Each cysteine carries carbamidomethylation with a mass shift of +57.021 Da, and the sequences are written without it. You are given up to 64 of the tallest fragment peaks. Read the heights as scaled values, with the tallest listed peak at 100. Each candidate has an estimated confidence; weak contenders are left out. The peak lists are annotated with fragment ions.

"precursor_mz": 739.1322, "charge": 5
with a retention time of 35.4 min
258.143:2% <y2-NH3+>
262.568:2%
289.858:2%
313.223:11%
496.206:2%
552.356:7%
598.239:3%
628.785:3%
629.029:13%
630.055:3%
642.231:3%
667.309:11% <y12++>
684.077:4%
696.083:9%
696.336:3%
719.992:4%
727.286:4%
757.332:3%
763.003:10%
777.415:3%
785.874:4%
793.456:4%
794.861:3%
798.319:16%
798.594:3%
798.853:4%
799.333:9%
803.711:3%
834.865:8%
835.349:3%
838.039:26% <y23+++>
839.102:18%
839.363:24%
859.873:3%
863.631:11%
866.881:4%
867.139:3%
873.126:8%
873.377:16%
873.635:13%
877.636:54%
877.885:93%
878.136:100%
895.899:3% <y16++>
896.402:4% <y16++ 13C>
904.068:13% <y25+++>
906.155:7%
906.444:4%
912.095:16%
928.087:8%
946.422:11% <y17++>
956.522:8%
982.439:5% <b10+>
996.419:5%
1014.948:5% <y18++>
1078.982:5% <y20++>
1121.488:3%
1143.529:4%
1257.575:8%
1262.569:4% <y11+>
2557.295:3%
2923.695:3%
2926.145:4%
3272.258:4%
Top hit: ALGVCSGHEAPTPEEGAHTEQAEAPCRGQACSAQK
Confidence: high, 90%
Modifications: only the fixed ones
Monoisotopic mass: 3690.6209 Da
Precursor error: +1.0 ppm
Explained intensity: 13%
Backbone bonds with an ion: 8 of 34

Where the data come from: Organism: Homo sapiens. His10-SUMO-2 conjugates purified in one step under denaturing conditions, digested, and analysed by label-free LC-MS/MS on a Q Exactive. The sample: strain: U2OS; treatment: hydroxyurea; time: 2 h; extract: His10-SUMO-2 conjugate purification (denaturing). Digestion: trypsin. Precursors were fragmented using HCD.